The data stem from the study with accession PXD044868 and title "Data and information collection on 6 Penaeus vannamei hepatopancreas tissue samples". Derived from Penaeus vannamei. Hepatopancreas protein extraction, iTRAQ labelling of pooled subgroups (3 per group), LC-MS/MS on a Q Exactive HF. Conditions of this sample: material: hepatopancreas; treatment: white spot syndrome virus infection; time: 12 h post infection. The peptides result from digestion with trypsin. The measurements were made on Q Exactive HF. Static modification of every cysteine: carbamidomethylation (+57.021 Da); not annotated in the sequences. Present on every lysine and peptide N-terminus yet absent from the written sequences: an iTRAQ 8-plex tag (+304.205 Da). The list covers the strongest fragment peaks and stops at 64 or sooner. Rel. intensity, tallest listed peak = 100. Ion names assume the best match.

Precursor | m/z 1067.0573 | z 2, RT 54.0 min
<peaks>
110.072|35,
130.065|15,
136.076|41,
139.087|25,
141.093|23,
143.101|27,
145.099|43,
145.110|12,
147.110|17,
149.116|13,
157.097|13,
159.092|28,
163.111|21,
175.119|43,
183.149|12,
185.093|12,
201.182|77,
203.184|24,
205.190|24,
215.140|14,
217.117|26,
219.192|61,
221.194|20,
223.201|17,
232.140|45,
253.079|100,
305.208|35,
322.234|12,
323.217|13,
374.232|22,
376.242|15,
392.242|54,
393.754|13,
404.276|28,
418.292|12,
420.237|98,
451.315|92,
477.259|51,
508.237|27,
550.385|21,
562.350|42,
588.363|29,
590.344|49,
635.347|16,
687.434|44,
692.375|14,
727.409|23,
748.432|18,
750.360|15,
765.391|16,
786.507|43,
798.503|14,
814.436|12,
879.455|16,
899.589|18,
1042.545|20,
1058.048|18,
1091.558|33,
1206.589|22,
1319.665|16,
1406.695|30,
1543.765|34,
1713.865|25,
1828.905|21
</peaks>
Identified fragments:
- y(1) +R, 175.119
- y(4) +AMM, 508.237
- y(6) +LE, 750.360
- y(9) +VLE, 1091.558
- y(10) +D, 1206.589
- y(11) +I, 1319.665
- y(12) +S, 1406.695
- y(13) +H, 1543.765
- y(15) +GI, 1713.865
- b(1) +D, 420.237
- b(2) +G, 477.259
- b(3) +I, 590.344
- b(4) +H, 727.409
- b(5) +S, 814.436
- b(7) +ID, 1042.545
- b(10)^2+ +VLE, 692.375
- a(1), 392.242
- a(3), 562.350
- parent-H2O^2+, 1058.048
- imm H, 110.072
Best hit: DGIHSIDVLELEAMMR
Confidence: very strong
Other contenders: -
Molecular formula: C84[13C]7H153N24[15N]O29S2 | Theoretical neutral mass: 2132.0913 Da | Precursor error: +4.1 ppm | Share of listed intensity explained: 35% | Cleavages seen: 10 of 15 | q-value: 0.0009 | Residues whose order the peaks leave open: V8-E10, L11-E12, A13-M15